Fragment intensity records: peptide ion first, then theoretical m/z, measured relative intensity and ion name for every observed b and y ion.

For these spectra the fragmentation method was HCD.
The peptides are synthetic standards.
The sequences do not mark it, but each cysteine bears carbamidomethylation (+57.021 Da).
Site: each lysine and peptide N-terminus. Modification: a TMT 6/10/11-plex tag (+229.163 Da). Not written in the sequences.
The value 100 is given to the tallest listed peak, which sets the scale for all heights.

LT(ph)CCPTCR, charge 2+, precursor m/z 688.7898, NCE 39
x=175.119 | relInt=100 | ann=y1;
x=335.150 | relInt=18 | ann=y2;
x=343.254 | relInt=77 | ann=b1;
x=436.197 | relInt=8 | ann=y3;
x=533.250 | relInt=62 | ann=y4;
x=693.281 | relInt=22 | ann=y5;
x=844.330 | relInt=8 | ann=b4;
x=853.311 | relInt=75 | ann=y6

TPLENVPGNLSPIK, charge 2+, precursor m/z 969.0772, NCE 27
x=331.218 | relInt=80 | ann=b1;
x=376.276 | relInt=43 | ann=y1;
x=527.827 | relInt=3 | ann=y8++;
x=541.355 | relInt=12 | ann=b3;
x=577.361 | relInt=2 | ann=y9++;
x=586.413 | relInt=69 | ann=y3;
x=670.397 | relInt=25 | ann=b4;
x=673.445 | relInt=32 | ann=y4;
x=784.440 | relInt=34 | ann=b5;
x=786.529 | relInt=9 | ann=y5;
x=803.972 | relInt=31 | ann=y13++;
x=883.509 | relInt=90 | ann=b6;
x=900.572 | relInt=4 | ann=y6;
x=957.593 | relInt=4 | ann=y7;
x=1037.583 | relInt=3 | ann=b8;
x=1054.646 | relInt=100 | ann=y8;
x=1151.626 | relInt=4 | ann=b9;
x=1153.714 | relInt=5 | ann=y9;
x=1264.710 | relInt=4 | ann=b10;
x=1267.757 | relInt=6 | ann=y10;
x=1396.800 | relInt=3 | ann=y11;
x=1561.879 | relInt=2 | ann=b13;
x=1606.937 | relInt=9 | ann=y13

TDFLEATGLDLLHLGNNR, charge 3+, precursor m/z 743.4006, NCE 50
x=175.119 | relInt=15 | ann=y1;
x=289.162 | relInt=3 | ann=y2;
x=331.218 | relInt=9 | ann=b1;
x=355.688 | relInt=2 | ann=y6++;
x=403.205 | relInt=1 | ann=y3;
x=446.245 | relInt=100 | ann=b2;
x=460.226 | relInt=20 | ann=y4;
x=573.310 | relInt=18 | ann=y5;
x=593.313 | relInt=70 | ann=b3;
x=706.397 | relInt=37 | ann=b4;
x=710.369 | relInt=9 | ann=y6;
x=823.453 | relInt=3 | ann=y7;
x=835.440 | relInt=32 | ann=b5;
x=906.477 | relInt=7 | ann=b6;
x=936.537 | relInt=2 | ann=y8;
x=1007.525 | relInt=2 | ann=b7;
x=1064.546 | relInt=3 | ann=b8;
x=1292.657 | relInt=1 | ann=b10

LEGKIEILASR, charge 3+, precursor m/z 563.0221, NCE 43
x=175.119 | relInt=46 | ann=y1;
x=262.151 | relInt=6 | ann=y2;
x=333.188 | relInt=8 | ann=y3;
x=343.254 | relInt=17 | ann=b1;
x=443.792 | relInt=24 | ann=b4++;
x=446.272 | relInt=10 | ann=y4;
x=472.297 | relInt=14 | ann=b2;
x=500.334 | relInt=19 | ann=b5++;
x=529.318 | relInt=6 | ann=b3;
x=559.356 | relInt=21 | ann=y5;
x=564.855 | relInt=100 | ann=b6++;
x=579.874 | relInt=3 | ann=y8++;
x=608.385 | relInt=17 | ann=y9++;
x=621.397 | relInt=37 | ann=b7++;
x=672.906 | relInt=12 | ann=y10++;
x=677.939 | relInt=20 | ann=b8++;
x=688.399 | relInt=10 | ann=y6;
x=713.458 | relInt=7 | ann=b9++;
x=756.974 | relInt=12 | ann=b10++;
x=801.483 | relInt=6 | ann=y7

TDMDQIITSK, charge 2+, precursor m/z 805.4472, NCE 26
x=331.218 | relInt=16 | ann=b1;
x=376.276 | relInt=22 | ann=y1;
x=446.245 | relInt=60 | ann=b2;
x=463.308 | relInt=29 | ann=y2;
x=564.355 | relInt=57 | ann=y3;
x=577.285 | relInt=13 | ann=b3;
x=677.440 | relInt=51 | ann=y4;
x=692.312 | relInt=100 | ann=b4;
x=790.524 | relInt=19 | ann=y5;
x=820.371 | relInt=33 | ann=b5;
x=918.582 | relInt=69 | ann=y6;
x=933.455 | relInt=47 | ann=b6;
x=1033.609 | relInt=17 | ann=y7;
x=1046.539 | relInt=41 | ann=b7;
x=1147.587 | relInt=15 | ann=b8;
x=1164.650 | relInt=42 | ann=y8;
x=1234.619 | relInt=7 | ann=b9;
x=1279.677 | relInt=19 | ann=y9

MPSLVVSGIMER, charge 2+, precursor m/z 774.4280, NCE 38
x=175.119 | relInt=35 | ann=y1;
x=304.162 | relInt=4 | ann=y2;
x=361.211 | relInt=74 | ann=b1;
x=435.202 | relInt=4 | ann=y3;
x=458.263 | relInt=4 | ann=b2;
x=545.295 | relInt=8 | ann=b3;
x=605.308 | relInt=8 | ann=y5;
x=658.380 | relInt=18 | ann=b4;
x=692.340 | relInt=10 | ann=y6;
x=757.448 | relInt=20 | ann=b5;
x=791.408 | relInt=16 | ann=y7;
x=856.516 | relInt=9 | ann=b6;
x=890.476 | relInt=14 | ann=y8;
x=1000.570 | relInt=12 | ann=b8;
x=1003.560 | relInt=6 | ann=y9;
x=1090.593 | relInt=9 | ann=y10;
x=1113.654 | relInt=6 | ann=b9;
x=1187.645 | relInt=100 | ann=y11;
x=1373.737 | relInt=8 | ann=b11